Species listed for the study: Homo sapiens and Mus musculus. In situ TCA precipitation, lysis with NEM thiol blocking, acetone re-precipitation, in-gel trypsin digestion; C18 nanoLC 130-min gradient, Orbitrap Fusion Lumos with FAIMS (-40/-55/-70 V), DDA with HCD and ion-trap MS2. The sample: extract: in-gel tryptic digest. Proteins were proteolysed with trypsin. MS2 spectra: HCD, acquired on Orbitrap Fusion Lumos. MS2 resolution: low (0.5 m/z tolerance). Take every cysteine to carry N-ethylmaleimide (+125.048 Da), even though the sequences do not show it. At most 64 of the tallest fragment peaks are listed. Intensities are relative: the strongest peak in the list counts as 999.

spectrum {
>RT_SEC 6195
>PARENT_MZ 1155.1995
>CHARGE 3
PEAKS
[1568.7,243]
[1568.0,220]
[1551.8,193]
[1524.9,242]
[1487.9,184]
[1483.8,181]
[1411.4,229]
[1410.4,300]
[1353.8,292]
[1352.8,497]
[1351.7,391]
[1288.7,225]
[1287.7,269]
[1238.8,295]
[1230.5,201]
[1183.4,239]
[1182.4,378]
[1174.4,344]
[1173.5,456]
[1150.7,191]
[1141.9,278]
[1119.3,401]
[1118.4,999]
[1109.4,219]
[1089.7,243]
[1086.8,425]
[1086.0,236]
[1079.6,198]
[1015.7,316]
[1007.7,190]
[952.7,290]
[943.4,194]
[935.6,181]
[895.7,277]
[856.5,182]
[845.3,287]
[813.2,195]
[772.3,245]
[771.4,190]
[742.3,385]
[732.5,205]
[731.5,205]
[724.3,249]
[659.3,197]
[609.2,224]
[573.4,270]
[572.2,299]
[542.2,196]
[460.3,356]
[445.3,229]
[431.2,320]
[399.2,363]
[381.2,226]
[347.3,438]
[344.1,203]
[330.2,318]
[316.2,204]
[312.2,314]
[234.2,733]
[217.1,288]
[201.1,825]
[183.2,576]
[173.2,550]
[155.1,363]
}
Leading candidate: EAESCDCLQGFQLTHSLGGGTGSGM[Oxidation]GTLLISK (likely) or EAESCDCLQGFQLTHSLGGGTGSGM[Oxidation]GTLLLSK (unlikely)
Identified fragments for the first candidate: [(173.2, "a2+"), (183.2, "b2-H2O+"), (201.1, "b2+"), (217.1, "y2-NH3+"), (234.2, "y2+"), (312.2, "b3-H2O+"), (330.2, "b3+"), (347.3, "y3+"), (399.2, "b4-H2O+"), (460.3, "y4+"), (573.4, "y5+"), (731.5, "y7+"), (742.3, "b6-H2O+"), (845.3, "y18++"), (895.7, "y19++"), (935.6, "y9+"), (1079.6, "y11+"), (1089.7, "y22++"), (1118.4, "y23++"), (1182.4, "y24++"), (1238.8, "y25++"), (1351.7, "y15+"), (1352.8, "y26++"), (1410.4, "y27++"), (1551.8, "y17+"), (1568.0, "y29++")]